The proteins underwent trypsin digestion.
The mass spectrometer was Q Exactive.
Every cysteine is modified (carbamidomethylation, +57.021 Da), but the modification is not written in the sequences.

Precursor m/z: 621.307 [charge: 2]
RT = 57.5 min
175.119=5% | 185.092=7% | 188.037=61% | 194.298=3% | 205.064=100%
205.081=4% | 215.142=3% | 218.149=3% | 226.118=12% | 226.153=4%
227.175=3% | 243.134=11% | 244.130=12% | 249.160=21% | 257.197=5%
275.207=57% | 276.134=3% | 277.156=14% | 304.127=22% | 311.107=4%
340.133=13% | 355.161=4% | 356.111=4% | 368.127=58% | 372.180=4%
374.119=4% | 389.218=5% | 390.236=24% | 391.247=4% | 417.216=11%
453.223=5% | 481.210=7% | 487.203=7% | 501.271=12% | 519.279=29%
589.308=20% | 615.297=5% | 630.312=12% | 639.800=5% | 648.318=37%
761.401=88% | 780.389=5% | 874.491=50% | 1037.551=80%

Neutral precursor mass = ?
Multiplying (m/z − 1.00728) by 2 gives a neutral mass of 1240.599 Da.

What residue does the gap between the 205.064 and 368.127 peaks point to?
The two peaks differ by 163.063; this matches tyrosine (Y), residue mass 163.063.

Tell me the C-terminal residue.
K, lysine.

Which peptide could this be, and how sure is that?
* GM[+15.9949]YLLEEDKK 99%

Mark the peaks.
b2 205.064, int(LL) 227.175, int(LE) 243.134, int(DK) 244.130, int(YL-CO) 249.160, y2-H2O 257.197, y2 275.207, int(YL) 277.156, b3-CH4SO 304.127, int(M[+15.9949]Y) 311.107, a3 340.133, int(EED-H2O) 356.111, b3 368.127, int(EED) 374.119, y3 390.236, b4-CH4SO 417.216, b4 481.210, int(LEED) 487.203, y4-H2O 501.271, y4 519.279, p-CH4SO++ 589.308, y5-H2O 630.312, y5 648.318, y6 761.401, y7 874.491, y8 1037.551

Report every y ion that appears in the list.
y2, y3, y4, y5, y6, y7 and y8.

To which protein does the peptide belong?
Pyruvate dehydrogenase E1 component (aceE, Q59637), residues 705 to 714.

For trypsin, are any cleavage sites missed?
After K9; 1 in total.